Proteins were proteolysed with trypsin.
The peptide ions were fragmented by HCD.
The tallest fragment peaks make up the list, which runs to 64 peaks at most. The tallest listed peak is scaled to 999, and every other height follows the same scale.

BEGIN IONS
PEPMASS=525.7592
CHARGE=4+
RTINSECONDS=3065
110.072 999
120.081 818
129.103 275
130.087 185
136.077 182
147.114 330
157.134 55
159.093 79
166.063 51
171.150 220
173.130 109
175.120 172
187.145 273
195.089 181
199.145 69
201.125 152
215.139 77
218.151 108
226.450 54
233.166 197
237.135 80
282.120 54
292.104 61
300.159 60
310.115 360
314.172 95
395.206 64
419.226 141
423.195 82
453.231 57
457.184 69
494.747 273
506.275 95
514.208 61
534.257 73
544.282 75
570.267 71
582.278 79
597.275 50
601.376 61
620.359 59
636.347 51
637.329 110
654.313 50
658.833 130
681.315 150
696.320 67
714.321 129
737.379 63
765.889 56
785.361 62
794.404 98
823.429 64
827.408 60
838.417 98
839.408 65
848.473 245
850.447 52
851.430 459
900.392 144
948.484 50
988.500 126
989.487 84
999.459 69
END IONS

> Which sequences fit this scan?
LDGHFGSLADVHGLFDSNAK, 99%

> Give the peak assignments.
Imm-H at 110.072; Imm-F at 120.081; y1-18 at 129.103; y1-17 at 130.087; y1 at 147.114; internal GH at 195.089; a2 at 201.125; y2 at 218.151; internal VH at 237.135; internal LAD at 300.159; internal DGH at 310.115; a4 at 395.206; y4 at 419.226; b4 at 423.195; internal DGHF at 457.184; y9(2+) at 494.747; y5 at 534.257; y10(2+) at 544.282; b5 at 570.267; y6 at 681.315; b7-18 at 696.320; b7 at 714.321; y14(2+) at 737.379; y15(2+) at 765.889; y7 at 794.404; b8 at 827.408; y16(2+) at 839.408; y8 at 851.430; y9 at 988.500

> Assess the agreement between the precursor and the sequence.
The expected m/z is 525.7591, making the error +0.2 ppm.

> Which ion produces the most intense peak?
The peak at m/z 110.072 belongs to Imm-H, i.e. the immonium ion of histidine.

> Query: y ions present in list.
y1, y2, y4, y5, y6, y7, y8, y9, y10, y14, y15 and y16.

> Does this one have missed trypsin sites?
The peptide contains none.